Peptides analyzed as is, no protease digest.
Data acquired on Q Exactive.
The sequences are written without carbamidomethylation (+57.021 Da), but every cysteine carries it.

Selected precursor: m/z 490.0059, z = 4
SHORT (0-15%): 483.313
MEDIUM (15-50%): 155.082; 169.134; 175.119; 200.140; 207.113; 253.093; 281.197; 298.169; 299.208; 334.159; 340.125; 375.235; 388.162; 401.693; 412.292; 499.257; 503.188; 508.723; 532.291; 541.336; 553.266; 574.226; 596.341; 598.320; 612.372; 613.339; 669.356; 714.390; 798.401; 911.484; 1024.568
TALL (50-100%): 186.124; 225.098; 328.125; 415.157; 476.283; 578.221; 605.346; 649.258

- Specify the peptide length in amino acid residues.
  19 residues long.

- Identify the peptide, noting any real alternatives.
  GKLLEAKGPVTDVAYSHDG - confident, 99%

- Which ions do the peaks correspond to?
  649.26 y6, 328.13 y3, 415.16 y4, 578.22 y5, 186.12 b2, 225.10 SH internal, 605.35 b12^2+, 281.20 b3-18, 253.09 HD internal, 299.21 b3, 412.29 b4, 340.13 SHD internal, 612.37 b6, 200.14 AK internal, 388.16 YSH internal, 541.34 b5, 155.08 GP internal, 596.34 b12-18^2+, 503.19 YSHD internal

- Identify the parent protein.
  WD repeat-containing protein 1 (Wdr1, O88342, Mus musculus), residues 483 to 501.